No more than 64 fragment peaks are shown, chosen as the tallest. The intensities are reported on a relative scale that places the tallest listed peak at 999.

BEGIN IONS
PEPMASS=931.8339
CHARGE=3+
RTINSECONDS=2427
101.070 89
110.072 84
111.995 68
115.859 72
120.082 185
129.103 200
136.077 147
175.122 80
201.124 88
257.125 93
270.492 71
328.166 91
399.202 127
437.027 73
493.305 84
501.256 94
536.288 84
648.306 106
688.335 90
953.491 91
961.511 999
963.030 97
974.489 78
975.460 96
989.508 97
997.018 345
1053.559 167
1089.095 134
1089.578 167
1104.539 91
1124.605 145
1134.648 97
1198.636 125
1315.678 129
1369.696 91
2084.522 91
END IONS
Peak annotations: Q immonium 101.070, H immonium 110.072, F immonium 120.082, y1 175.122, internal-TV 201.124, internal-AGQ 257.125, b4 328.166, b5 399.202, internal-PGGPNL 536.288, b8 688.335, y18^2 961.511, y19^2 997.018, y20^2 1053.559, y21^2 1089.095, y22^2 1124.605, y11 1315.678, y12-NH3 1369.696
Best hit: AAGQAFAALAPGGPNLAHFATVSAIWQR - probable
PTMs: none
Calculated mass: 2792.4511 Da
Share of listed intensity explained: 61%
Backbone bonds with an ion: 9 of 27
Protein: 2-amino-thiazoline-4-carboxylic acid hydrolase (C3Y92_09635, A0A4P6I134)
Precursor neutral mass: 2792.480 Da

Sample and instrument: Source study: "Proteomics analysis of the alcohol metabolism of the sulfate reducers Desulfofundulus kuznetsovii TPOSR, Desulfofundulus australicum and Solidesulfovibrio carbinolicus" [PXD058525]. Sample details: material: cells; genotype: wild type; treatment: electron donor: ethanol; dose: 20 mM; medium: sulfate basal medium with cobalt and vitamin B12; time: mid-exponential phase. Digestion enzyme: trypsin. Fragment spectra were generated by HCD and measured on Orbitrap Exploris 480.